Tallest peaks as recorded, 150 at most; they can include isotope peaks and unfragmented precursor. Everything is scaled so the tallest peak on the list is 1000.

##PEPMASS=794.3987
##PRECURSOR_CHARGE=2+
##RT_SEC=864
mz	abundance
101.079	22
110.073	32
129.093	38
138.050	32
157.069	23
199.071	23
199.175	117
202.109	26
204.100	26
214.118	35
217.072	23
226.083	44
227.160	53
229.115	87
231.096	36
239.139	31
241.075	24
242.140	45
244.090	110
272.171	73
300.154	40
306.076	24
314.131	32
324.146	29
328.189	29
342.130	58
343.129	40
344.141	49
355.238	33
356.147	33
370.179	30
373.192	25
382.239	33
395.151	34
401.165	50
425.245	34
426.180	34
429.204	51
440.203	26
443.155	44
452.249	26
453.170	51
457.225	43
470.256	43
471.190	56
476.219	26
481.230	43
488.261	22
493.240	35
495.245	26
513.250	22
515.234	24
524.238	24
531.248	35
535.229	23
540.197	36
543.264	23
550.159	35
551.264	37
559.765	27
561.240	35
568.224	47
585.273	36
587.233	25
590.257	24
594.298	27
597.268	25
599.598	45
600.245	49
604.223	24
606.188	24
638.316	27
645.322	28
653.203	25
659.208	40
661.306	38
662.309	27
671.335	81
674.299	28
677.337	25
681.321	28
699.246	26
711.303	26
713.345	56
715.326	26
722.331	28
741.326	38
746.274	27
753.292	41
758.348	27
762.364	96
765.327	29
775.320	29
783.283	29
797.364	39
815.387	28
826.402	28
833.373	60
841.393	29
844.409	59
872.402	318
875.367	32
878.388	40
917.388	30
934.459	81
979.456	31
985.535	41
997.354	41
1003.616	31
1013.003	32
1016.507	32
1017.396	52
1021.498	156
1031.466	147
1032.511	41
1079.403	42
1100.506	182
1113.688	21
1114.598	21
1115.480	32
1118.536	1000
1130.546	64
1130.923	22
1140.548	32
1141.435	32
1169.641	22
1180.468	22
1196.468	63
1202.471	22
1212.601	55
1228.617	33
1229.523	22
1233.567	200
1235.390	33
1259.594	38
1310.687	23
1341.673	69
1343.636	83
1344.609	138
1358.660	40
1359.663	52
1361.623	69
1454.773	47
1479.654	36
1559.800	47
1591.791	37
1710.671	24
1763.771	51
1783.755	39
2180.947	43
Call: LLQDPSTATREEID
P(correct): 99%
Mods: none
Molecular formula: C66H110N18O27
Theoretical neutral mass: 1586.7788 Da
Organism: Homo sapiens
Residues whose order the peaks leave open: R10-E11
Marked peaks:
199.18,a2
229.12,y2-H2O
244.09,int(QD)
355.24,b3
401.17,int(DPST)
452.25,b4-H2O
470.26,b4
551.26,y10-NH3++
559.77,y10++
661.31,y5
662.31,y5 isotope
671.34,b12++
681.32,y12++
762.36,y6
815.39,y7-H2O
826.40,b8
833.37,y7
917.39,y8-NH3
934.46,y8
1021.50,y9
1100.51,y10-H2O
1118.54,y10
1212.60,b11
1233.57,y11
1341.67,b12
1343.64,y12-H2O
1344.61,y12-NH3
1361.62,y12
1454.77,b13

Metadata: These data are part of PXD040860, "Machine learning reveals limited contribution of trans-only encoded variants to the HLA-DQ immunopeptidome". The sample derives from Homo sapiens. Experimental condition: run type: fraction series; strain: IHW09031; material: HLA-homozygous B lymphoblastoid cells; medium: RPMI with 15% fetal bovine serum and sodium pyruvate; extract: HLA-DQ-bound peptides (SPVL3 antibody affinity eluate); fraction: RP-HPLC fraction 18. The experiment did not involve protease digestion of the sample. The instrument in this experiment was TripleTOF 5600.